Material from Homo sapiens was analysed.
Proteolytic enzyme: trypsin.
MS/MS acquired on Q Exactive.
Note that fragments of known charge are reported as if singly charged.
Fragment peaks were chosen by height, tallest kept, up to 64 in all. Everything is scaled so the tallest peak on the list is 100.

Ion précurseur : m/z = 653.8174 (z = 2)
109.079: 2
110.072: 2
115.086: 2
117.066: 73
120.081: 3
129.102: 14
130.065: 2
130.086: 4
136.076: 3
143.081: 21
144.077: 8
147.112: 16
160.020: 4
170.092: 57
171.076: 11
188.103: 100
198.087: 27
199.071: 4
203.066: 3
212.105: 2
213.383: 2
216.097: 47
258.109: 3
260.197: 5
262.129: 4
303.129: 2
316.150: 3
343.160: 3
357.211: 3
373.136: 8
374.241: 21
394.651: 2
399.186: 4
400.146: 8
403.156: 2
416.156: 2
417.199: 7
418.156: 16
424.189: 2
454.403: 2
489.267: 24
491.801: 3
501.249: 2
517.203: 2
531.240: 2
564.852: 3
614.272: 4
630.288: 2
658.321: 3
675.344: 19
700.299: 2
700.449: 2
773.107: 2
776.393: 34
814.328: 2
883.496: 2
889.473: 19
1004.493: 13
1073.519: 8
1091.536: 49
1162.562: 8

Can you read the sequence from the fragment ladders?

The precursor at m/z 653.8174, charge 2+, has a neutral mass of 1305.620 Da.

Take water plus a proton (19.018) as the start and read the y series from the C-terminus:
y1 147.112: +128.094 = K
y2 260.197: +113.085 = L/I
y3 374.241: +114.044 = N
y4 489.267: +115.026 = D
y5 675.344: +186.077 = W
y6 776.393: +101.049 = T
y7 889.473: +113.080 = L/I
y8 1004.493: +115.020 = D
y9 1091.536: +87.043 = S
y10 1162.562: +71.026 = A
MH+ exceeds the last y ion by 144.07, corresponding to S with the terminal +57.02

The b series is read from the N-terminus and starts from a proton (1.007):
b2 216.097: +215.090 = a gap, perhaps N + T, or Q + S
b3 303.129: +87.032 = S
b4 418.156: +115.027 = D
b5 531.240: +113.084 = L/I

matched_peptide = (+57.02)-SASDLTWDNLK; calculated_mass = 1305.620 Da. The mass differences alone cannot distinguish L from I.

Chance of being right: 0.85
What each peak is: 117.066 a1, 129.102 y1-H2O, 130.086 y1-NH3, 147.112 y1, 188.103 a2, 198.087 b2-H2O, 203.066 int(SD), 216.097 b2, 260.197 y2, 303.129 b3, 316.150 int(SDL), 343.160 int(DNL), 357.211 y3-NH3, 374.241 y3, 400.146 b4-H2O, 416.156 int(WDN), 417.199 int(SDLT), 418.156 b4, 489.267 y4, 517.203 int(TWDN), 531.240 b5, 614.272 b6-H2O, 658.321 y5-NH3, 675.344 y5, 776.393 y6, 889.473 y7, 1004.493 y8, 1073.519 y9-H2O, 1091.536 y9, 1162.562 y10